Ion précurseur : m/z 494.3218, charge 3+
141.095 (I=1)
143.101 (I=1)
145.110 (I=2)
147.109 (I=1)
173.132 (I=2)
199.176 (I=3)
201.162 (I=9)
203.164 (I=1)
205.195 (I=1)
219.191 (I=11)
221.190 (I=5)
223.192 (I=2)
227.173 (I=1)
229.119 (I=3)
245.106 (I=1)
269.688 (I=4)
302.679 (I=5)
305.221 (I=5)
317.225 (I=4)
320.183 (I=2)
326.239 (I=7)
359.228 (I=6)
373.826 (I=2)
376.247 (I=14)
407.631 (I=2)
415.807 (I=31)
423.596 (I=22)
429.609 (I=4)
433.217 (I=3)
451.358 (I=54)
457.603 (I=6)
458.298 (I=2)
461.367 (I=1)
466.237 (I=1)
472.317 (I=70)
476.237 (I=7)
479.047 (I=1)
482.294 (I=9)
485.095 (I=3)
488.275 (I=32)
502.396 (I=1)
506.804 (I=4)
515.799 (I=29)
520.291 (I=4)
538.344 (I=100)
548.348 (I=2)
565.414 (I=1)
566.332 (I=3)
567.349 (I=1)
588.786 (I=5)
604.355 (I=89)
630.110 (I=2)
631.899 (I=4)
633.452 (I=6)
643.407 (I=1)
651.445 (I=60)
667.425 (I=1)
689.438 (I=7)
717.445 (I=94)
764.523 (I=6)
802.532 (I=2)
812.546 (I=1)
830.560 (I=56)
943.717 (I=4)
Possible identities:
  [iTRAQ8plex]-AIDLILSK[iTRAQ8plex]: 45%
  [iTRAQ8plex]-ALDLIISK[iTRAQ8plex]: 45%
Mass alone cannot separate the I and L versions.
Fragment ions for the leading candidate:
| m/z | ion |
|---|---|
| 538.344 | y2 |
| 269.688 | y2^2 |
| 651.445 | y3 |
| 764.523 | y4 |
| 376.247 | b1 |
| 604.355 | b3 |
| 717.445 | b4 |
| 830.560 | b5 |
| 317.225 | y3-H2O^2 |
| 812.546 | b5-H2O |
| 802.532 | a5 |
| 227.173 | int LI |
| 229.119 | int ID |

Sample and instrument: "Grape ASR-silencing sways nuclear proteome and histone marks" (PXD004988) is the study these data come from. Biological source: Vitis vinifera. Experimental condition: strain: 41B embryogenic cell line; material: nuclei of embryogenic suspension cells; medium: half-strength MS medium with glycerol, maltose and naphthoxyacetic acid; extract: NaCl fraction (nucleosolic proteins); itraq mix: wild type (4 channels) and VvMSA-RNAi (4 channels). Proteins were subjected to digestion with trypsin. The mass spectrometer was LTQ Orbitrap Velos.